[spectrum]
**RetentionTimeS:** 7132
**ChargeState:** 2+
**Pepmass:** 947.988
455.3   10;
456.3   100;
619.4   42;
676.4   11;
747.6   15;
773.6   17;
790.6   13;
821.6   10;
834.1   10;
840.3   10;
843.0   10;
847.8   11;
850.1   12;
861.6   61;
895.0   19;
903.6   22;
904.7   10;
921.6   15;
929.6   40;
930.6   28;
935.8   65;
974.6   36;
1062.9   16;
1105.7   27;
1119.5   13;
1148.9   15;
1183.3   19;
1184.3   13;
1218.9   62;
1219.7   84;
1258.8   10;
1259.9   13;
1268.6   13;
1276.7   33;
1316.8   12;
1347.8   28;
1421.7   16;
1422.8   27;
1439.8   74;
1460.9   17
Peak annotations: y(4) at 456.3, y(5) +Y at 619.4, y(6) +Q at 747.6, y(7) +N at 861.6, y(8) +L at 974.6, y(9) +M at 1105.7, y(10) +N at 1219.7, y(11) +Q at 1347.8, y(12) +L at 1460.9, b(6) at 676.4, b(7) +N at 790.6, b(8) +M at 921.6, b(11) +LNQ at 1276.7, b(12) +Y at 1439.8, b(7)-NH3 at 773.6, b(8)-H2O at 903.6, b(11)-H2O at 1258.8, b(12)-H2O at 1421.7, b(12)-NH3 at 1422.8, b(8)-H2O 13C at 904.7
Plausible peptides:
1) LSYALQNMLNQYPGFK[+8.0142] (prob. 99%)
Molecular formula: C81[13C]6H131N19[15N]2O24S
Calculated mass: 1893.9539 Da
Matched intensity: 62%
Bonds covered: 9 of 15
Neutral mass: 1893.961 Da

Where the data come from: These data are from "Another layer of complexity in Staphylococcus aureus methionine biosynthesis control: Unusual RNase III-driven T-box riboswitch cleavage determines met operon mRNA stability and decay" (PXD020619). Source species: Staphylococcus aureus subsp. aureus str. Newman. Digestion was done with trypsin. Fragmented by CID. Fragment masses are of low resolution, good to about 0.5 m/z.